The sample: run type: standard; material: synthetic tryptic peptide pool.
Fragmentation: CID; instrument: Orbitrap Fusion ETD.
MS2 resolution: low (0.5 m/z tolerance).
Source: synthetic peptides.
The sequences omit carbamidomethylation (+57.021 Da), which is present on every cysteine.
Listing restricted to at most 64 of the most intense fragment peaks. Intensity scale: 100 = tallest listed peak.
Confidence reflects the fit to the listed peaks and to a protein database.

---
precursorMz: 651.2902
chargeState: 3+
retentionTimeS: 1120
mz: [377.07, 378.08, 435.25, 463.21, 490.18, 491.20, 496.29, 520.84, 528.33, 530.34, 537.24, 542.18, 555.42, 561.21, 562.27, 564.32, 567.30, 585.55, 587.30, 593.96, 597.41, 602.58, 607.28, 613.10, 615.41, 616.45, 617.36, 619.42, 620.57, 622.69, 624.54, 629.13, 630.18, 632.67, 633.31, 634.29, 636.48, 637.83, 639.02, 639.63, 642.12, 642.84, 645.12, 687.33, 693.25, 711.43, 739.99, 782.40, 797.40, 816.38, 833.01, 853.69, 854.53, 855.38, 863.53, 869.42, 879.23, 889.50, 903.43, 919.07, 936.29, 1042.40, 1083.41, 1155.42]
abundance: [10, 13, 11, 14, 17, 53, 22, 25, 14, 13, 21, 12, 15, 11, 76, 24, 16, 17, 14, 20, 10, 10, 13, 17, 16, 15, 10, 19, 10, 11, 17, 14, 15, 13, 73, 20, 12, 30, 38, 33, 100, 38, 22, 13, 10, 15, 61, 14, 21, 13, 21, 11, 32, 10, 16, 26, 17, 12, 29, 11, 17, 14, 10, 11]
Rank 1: RCSECGEGFSQSAHLAR (99%)
Error: +3.2 ppm | Bonds covered: 7 of 16 | Peptide ends: one end was not made by the enzyme
Peak assignments: {"435.25": "y8++", "496.29": "y4", "537.24": "y10++", "542.18": "b9++", "567.30": "y5", "693.25": "b5 or b12++", "782.40": "y7", "797.40": "b14++", "869.42": "y8", "879.23": "b7", "889.50": "b16++ or y16-H2O++", "936.29": "b8", "1083.41": "b9"}